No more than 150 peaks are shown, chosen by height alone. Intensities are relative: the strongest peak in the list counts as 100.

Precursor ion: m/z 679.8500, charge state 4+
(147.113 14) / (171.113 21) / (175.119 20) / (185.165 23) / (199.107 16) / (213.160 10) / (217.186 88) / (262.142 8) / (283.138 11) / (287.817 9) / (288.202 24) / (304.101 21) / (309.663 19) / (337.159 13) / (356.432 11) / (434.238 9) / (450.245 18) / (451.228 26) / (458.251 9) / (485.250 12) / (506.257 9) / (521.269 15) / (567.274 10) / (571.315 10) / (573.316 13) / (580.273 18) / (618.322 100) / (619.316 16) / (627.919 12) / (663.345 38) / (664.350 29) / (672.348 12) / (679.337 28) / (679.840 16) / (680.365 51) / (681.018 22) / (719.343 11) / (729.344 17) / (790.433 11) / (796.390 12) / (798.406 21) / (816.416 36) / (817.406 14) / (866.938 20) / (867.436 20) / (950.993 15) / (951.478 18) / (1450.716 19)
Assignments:
mz,ion
175.119,y1
434.238,y4
521.269,y5
618.322,y6
309.663,y6++
816.416,y8
796.390,y17++
213.160,b2
571.315,b5
1450.716,b13
866.938,b17++
950.993,b19++
798.406,y8-H2O
185.165,a2
283.138,int PAGG
451.228,int PAGGPA
867.436,b17++ 13C
Shortlist:
1) VLSDRTPWGLSTHPAGGPAPTPSTGTR - 90%
Precursor mass error: -0.7 ppm
Intensity explained: 39%
Cleavages seen: 10 of 26
From protein: NADH:ubiquinone oxidoreductase subunit V3 (NDUFV3, A0A3Q1N7L1)
Residues: 329-355
Order not fixed by the main ion series: V1-L2, S3-R5, T6-L10, S11-H13, P14-G17, P18-A19, P20-T21, T24-T26

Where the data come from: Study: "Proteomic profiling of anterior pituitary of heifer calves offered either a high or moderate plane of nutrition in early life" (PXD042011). Taxonomy: Bos taurus. Protein digestion was performed with trypsin. Spectra from Q Exactive HF, fragmentation method HCD.